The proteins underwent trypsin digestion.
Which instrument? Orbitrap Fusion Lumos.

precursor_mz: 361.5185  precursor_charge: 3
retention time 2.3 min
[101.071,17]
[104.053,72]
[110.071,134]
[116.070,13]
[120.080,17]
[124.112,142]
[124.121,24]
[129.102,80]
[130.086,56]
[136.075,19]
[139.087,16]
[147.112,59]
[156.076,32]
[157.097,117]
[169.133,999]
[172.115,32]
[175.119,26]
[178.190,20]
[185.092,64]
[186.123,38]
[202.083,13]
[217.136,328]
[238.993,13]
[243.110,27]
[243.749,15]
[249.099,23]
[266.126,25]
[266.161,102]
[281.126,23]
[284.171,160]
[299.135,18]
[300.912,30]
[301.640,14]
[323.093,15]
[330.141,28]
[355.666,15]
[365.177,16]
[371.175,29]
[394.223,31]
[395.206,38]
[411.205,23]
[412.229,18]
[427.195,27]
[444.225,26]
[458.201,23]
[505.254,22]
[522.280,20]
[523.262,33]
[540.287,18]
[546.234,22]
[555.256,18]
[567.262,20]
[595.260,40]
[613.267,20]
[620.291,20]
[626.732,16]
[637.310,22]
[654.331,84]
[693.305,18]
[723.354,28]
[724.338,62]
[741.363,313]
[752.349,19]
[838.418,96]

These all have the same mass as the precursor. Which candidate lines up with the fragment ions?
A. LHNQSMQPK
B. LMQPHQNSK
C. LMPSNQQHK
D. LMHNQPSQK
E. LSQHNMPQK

C, which is LMPSNQQHK.

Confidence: 0.99
Peak identities: 217.14 [a2], 741.36 [y6], 284.17 [y2], 110.07 [imm(H)], 266.16 [y2-H2O], 838.42 [y7], 654.33 [y5], 129.10 [y1-H2O], 104.05 [imm(M)], 724.34 [y6-NH3], 147.11 [y1], 130.09 [y1-NH3], 395.21 [y3-NH3], 523.26 [y4-NH3], 330.14 [int. SNQ], 723.35 [y6-H2O], 427.20 [int. PSNQ], 458.20 [int. SNQQ], 281.13 [int. PSN-H2O], 411.21 [b4-H2O], 637.31 [y5-NH3], 522.28 [y4-H2O], 299.14 [int. PSN], 540.29 [y4], 412.23 [y3], 101.07 [imm(Q)]